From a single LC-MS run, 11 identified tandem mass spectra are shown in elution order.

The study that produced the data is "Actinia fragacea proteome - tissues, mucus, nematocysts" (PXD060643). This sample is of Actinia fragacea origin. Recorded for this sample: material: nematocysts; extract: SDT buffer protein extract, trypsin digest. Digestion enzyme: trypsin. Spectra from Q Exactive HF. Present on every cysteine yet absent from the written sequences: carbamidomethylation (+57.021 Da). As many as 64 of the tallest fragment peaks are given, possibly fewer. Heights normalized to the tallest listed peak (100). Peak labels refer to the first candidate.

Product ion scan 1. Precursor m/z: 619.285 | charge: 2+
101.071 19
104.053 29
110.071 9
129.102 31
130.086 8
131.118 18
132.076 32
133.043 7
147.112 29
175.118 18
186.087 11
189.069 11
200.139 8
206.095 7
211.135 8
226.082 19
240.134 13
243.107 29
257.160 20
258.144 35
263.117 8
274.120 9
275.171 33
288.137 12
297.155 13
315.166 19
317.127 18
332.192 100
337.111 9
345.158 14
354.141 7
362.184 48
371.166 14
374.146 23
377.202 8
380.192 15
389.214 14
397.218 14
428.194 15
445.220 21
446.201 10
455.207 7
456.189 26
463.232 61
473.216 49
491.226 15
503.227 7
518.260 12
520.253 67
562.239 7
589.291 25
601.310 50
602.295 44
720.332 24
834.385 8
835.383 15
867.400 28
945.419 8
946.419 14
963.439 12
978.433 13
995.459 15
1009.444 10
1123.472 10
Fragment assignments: {"imm Q": 101.071, "imm M": 104.053, "y1-H2O": 129.102, "y1-NH3": 130.086, "y1": 147.112, "b2-NH3": 226.082, "b2": 243.107, "y2-H2O": 257.160, "y2-NH3": 258.144, "y2": 275.171, "b3-NH3": 354.141, "b3": 371.166, "y3": 389.214, "y4": 518.260, "y5": 589.291, "y6": 720.332, "y7": 867.400, "y8-NH3": 978.433, "y8": 995.459}
Possible identities:
1. NQQFMAENQK - confident, 99%
Mods: none; Intensity explained: 31%; Cleavages seen: 8 of 9; Neutral mass: 1236.555 Da

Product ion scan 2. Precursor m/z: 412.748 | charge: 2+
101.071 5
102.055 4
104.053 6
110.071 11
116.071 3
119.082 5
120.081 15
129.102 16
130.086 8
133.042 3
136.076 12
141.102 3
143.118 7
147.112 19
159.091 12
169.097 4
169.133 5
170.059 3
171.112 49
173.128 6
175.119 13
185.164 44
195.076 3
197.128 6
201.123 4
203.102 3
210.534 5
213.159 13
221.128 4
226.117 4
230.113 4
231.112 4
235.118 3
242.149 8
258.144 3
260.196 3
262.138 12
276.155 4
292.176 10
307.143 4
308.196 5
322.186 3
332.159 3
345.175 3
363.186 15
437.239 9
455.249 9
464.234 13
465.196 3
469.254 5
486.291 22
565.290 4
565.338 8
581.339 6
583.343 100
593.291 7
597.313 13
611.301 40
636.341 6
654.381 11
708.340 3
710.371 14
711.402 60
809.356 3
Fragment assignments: {"imm E": 102.055, "y1-H2O": 129.102, "y1-NH3": 130.086, "AP-CO internal": 141.102, "a2": 143.118, "y1": 147.112, "AP internal": 169.097, "b2": 171.112, "GAP internal": 226.117, "b3": 242.149, "y2-H2O": 258.144, "y2": 276.155, "y5^2+": 292.176, "PPL internal": 308.196, "PPLE internal": 437.239, "y4": 486.291, "y5-H2O": 565.338, "y5": 583.343, "y6": 654.381, "y7": 711.402}
Possible identities:
1. IGAPPLEK - confident, 99%
Mods: none; Intensity explained: 50%; Cleavages seen: 6 of 7; Neutral mass: 823.481 Da

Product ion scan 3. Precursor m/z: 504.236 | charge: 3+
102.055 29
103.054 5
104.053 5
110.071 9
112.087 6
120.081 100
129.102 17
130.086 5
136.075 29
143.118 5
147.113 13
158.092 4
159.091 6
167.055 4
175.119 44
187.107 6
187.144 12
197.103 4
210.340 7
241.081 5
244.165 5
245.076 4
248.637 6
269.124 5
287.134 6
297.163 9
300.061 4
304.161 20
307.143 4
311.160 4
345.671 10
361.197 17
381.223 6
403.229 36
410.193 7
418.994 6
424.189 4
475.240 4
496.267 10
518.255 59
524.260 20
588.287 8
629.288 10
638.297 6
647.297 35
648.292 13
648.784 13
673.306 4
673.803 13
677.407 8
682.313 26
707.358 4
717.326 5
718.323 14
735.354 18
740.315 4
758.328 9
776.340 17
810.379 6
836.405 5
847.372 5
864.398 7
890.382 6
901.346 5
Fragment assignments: {"imm E": 102.055, "imm R-NH3": 112.087, "imm F": 120.081, "imm Y": 136.075, "y1-NH3": 158.092, "y1": 175.119, "ED internal": 245.076, "y2-NH3": 287.134, "y2": 304.161, "b5^2+": 311.160, "b3": 361.197, "y3": 403.229, "b7-NH3^2+": 424.189, "a4": 496.267, "y4": 518.255, "b4": 524.260, "y5-H2O": 629.288, "y5": 647.297, "y11-H2O^2+": 673.306, "y11-NH3^2+": 673.803, "y11^2+": 682.313, "a6": 707.358, "b6-NH3": 718.323, "b6": 735.354, "y6-H2O": 758.328, "y6": 776.340, "a7": 836.405, "b7-NH3": 847.372, "b7": 864.398, "y7": 890.382}
Possible identities:
1. FGRYPNEEDVER - confident, 99%
Mods: none; Intensity explained: 70%; Cleavages seen: 10 of 11; Neutral mass: 1509.686 Da

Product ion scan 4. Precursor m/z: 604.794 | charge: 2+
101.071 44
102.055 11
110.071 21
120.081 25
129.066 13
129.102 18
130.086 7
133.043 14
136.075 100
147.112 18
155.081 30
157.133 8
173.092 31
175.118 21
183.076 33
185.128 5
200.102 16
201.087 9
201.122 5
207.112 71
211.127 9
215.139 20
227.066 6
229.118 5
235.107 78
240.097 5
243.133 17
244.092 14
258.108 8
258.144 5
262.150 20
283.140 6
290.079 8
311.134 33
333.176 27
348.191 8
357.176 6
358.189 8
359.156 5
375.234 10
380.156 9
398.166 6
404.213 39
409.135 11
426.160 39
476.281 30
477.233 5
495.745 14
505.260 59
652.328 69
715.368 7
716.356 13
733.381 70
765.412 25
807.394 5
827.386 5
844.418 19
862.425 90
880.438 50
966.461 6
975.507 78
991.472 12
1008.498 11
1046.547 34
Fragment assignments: {"imm Q": 101.071, "a1": 102.055, "imm F": 120.081, "AG internal": 129.066, "y1-H2O": 129.102, "y1-NH3": 130.086, "y1": 147.112, "a2": 173.092, "b2-H2O": 183.076, "AQ internal": 200.102, "b2": 201.087, "DL-CO internal": 201.122, "DL internal": 229.118, "AGE-H2O internal": 240.097, "QD internal": 244.092, "AGE internal": 258.108, "y2-H2O": 258.144, "b3-H2O": 311.134, "y3": 333.176, "QDL internal": 357.176, "TAGE internal": 359.156, "y4": 404.213, "b4-H2O": 426.160, "y9-H2O^2+": 495.745, "y5": 505.260, "y6": 652.328, "y7": 765.412, "y8-H2O": 862.425, "y8": 880.438, "y9-NH3": 991.472, "y9": 1008.498}
Possible identities:
1. EAQDLFTAGEK - confident, 99%
Mods: none; Intensity explained: 50%; Cleavages seen: 8 of 10; Neutral mass: 1207.573 Da
Looks chimeric with: YALEQETLSR, charge 2, m/z 605.31; its peaks: y1 175.118, b2 235.107, y2 262.150, b3 348.191, y3 375.234, y4 476.281, b4 477.233, y6 733.381, y8 975.507, y9 1046.547

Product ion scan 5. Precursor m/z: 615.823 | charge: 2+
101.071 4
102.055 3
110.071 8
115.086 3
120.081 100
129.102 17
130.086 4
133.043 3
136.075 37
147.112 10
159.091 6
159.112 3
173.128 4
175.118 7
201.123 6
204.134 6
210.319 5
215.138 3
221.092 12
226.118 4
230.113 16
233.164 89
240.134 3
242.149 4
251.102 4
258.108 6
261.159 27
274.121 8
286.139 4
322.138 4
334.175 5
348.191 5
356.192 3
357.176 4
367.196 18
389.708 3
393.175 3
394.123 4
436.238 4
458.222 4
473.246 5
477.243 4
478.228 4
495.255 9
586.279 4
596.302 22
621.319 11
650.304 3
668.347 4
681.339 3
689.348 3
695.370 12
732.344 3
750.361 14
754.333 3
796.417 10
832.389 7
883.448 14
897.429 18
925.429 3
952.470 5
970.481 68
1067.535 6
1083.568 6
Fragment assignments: {"imm Q": 101.071, "imm F": 120.081, "y1-H2O": 129.102, "y1-NH3": 130.086, "imm Y": 136.075, "y1": 147.112, "LS-CO internal": 173.128, "LS internal": 201.123, "y2": 204.134, "YG internal": 221.092, "TQ internal": 230.113, "a2": 233.164, "b2": 261.159, "b3": 348.191, "y3": 367.196, "y7-H2O^2+": 389.708, "TQY internal": 393.175, "y4-H2O": 477.243, "y4-NH3": 478.228, "y4": 495.255, "y5": 596.302, "y6": 695.370, "y7": 796.417, "y8": 883.448, "y9-H2O": 952.470, "y9": 970.481, "y10": 1083.568}
Possible identities:
1. FLSSTVTQYGK - confident, 99%
Mods: none; Intensity explained: 73%; Cleavages seen: 10 of 10; Neutral mass: 1229.631 Da

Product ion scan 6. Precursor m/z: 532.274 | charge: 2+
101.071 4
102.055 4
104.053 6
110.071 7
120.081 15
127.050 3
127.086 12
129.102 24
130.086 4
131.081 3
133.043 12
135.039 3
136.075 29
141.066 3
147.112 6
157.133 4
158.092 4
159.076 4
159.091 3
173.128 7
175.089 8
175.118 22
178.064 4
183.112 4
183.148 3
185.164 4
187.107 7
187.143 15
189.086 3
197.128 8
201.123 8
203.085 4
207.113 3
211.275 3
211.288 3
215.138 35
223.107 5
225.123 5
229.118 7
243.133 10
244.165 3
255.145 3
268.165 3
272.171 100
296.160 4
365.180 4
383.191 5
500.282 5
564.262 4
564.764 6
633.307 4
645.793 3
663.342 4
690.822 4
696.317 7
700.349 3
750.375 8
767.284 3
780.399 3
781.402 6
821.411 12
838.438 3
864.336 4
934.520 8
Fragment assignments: {"a1": 102.055, "AS-CO internal": 131.081, "imm Y": 136.075, "AS-H2O internal": 141.066, "y1-NH3": 158.092, "AS internal": 159.076, "y1": 175.118, "LD-CO internal": 201.123, "a2": 215.138, "b2-H2O": 225.123, "LD internal": 229.118, "b2": 243.133, "y2-NH3": 255.145, "y2": 272.171, "b3-H2O": 296.160, "b4-H2O": 383.191, "y4": 500.282, "b5": 564.262, "y5": 663.342, "y6": 750.375, "y7": 821.411}
Possible identities:
1. ELASYLDPR - confident, 99%
Mods: none; Intensity explained: 53%; Cleavages seen: 6 of 8; Neutral mass: 1062.533 Da

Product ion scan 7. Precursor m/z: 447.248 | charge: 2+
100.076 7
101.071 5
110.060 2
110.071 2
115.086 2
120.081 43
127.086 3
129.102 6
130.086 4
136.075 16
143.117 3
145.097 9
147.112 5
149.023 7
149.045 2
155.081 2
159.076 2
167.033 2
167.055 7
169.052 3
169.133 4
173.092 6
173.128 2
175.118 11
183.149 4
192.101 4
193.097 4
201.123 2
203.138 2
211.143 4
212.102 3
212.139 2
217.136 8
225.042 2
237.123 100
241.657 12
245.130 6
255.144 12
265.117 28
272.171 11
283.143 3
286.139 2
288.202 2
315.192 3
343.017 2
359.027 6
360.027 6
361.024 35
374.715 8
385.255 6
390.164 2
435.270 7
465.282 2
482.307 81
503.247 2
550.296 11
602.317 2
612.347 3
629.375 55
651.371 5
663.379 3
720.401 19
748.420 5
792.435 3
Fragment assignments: {"imm F": 120.081, "imm Y": 136.075, "y1": 175.118, "PL-CO internal": 183.149, "PL internal": 211.143, "a2": 237.123, "y4^2+": 241.657, "FP internal": 245.130, "y2-NH3": 255.144, "b2": 265.117, "y2": 272.171, "y5^2+": 315.192, "y3": 385.255, "y4-NH3": 465.282, "y4": 482.307, "y5-NH3": 612.347, "y5": 629.375, "y6": 792.435}
Possible identities:
1. TYFPLPR - confident, 99%
Mods: none; Intensity explained: 64%; Cleavages seen: 6 of 6; Neutral mass: 892.481 Da

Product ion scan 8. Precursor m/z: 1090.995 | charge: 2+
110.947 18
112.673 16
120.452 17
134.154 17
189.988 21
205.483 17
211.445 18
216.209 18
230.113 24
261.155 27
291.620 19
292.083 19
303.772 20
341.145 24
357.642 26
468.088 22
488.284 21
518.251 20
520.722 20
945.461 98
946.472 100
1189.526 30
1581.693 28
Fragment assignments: {"b2": 230.113, "y2": 261.155, "b3-H2O": 341.145, "y4": 488.284, "y9": 945.461, "y9 13C": 946.472, "y11": 1189.526}
Possible identities:
1. QTEIEDYLEDPSTGDQVNK - fairly confident, 90%
Mods: none; Intensity explained: 51%; Cleavages seen: 5 of 18; Neutral mass: 2179.975 Da

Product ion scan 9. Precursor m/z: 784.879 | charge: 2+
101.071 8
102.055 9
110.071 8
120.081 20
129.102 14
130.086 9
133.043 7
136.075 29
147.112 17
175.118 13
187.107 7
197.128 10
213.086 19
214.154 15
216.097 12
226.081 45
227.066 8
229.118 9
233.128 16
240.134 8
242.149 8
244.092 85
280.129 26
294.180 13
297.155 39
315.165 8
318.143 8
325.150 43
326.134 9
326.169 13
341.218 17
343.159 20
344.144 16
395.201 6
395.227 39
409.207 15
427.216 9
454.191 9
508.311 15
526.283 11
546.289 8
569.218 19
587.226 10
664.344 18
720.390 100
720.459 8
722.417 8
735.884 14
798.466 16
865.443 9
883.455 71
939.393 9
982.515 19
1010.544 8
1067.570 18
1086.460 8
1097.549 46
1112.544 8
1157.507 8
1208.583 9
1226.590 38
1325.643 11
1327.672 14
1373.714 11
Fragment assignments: {"a1": 102.055, "imm F": 120.081, "y1-H2O": 129.102, "y1-NH3": 130.086, "imm Y": 136.075, "y1": 147.112, "PD internal": 213.086, "a2": 216.097, "b2-H2O": 226.081, "b2-NH3": 227.066, "VE internal": 229.118, "b2": 244.092, "y2": 294.180, "a3": 315.165, "b3-H2O": 325.150, "b3-NH3": 326.134, "b3": 343.159, "VED internal": 344.144, "y3": 395.227, "PDIT internal": 427.216, "b4-H2O": 454.191, "y4": 508.311, "b5-H2O": 569.218, "b5": 587.226, "y6": 720.390, "y7-H2O": 865.443, "y7": 883.455, "y8": 982.515, "y9": 1097.549, "y10-H2O": 1208.583, "y10": 1226.590}
Possible identities:
1. ENVEDVYPDITFK - confident, 99%
Mods: none; Intensity explained: 66%; Cleavages seen: 10 of 12; Neutral mass: 1567.743 Da
Looks chimeric with: IPDSAFSASSMWDR, charge 2, m/z 785.35; its peaks: y1 175.118, b3 326.169, y8 939.393, y9 1086.460, y10 1157.507

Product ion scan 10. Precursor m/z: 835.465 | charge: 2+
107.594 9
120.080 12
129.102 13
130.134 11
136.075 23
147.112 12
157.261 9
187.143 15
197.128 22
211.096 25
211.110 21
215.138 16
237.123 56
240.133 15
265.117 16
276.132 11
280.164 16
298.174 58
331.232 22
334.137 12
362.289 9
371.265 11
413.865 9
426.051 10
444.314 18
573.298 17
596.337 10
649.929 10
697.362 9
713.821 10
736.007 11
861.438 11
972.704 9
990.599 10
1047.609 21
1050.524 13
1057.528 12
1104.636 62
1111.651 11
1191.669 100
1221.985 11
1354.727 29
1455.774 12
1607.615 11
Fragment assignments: {"imm F": 120.080, "y1-H2O": 129.102, "imm Y": 136.075, "y1": 147.112, "a2": 187.143, "b2-H2O": 197.128, "b2": 215.138, "TY-CO internal": 237.123, "TY internal": 265.117, "b3-H2O": 298.174, "y3": 331.232, "y4": 444.314, "y12^2+": 596.337, "y9": 990.599, "y10": 1047.609, "y11": 1104.636, "y12": 1191.669, "y13": 1354.727, "y14": 1455.774}
Possible identities:
1. LTTYSGGGFTQLLALK - confident, 99%
Mods: none; Intensity explained: 64%; Cleavages seen: 9 of 15; Neutral mass: 1668.915 Da

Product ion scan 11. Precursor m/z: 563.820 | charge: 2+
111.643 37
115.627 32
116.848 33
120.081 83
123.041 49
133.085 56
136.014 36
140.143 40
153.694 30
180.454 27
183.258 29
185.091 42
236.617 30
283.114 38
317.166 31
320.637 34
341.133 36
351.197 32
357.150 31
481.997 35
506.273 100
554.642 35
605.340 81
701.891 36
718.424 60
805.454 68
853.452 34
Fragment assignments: {"y6-NH3^2+": 351.197, "y4": 506.273, "y5": 605.340, "y6": 718.424, "y7": 805.454}
Possible identities:
1. [Gln->pyro-Glu]-QIPSIVSMLR - fairly confident, 90%
Mods: cyclisation to pyroglutamate on the N-terminus; Intensity explained: 29%; Cleavages seen: 4 of 9; Neutral mass: 1125.625 Da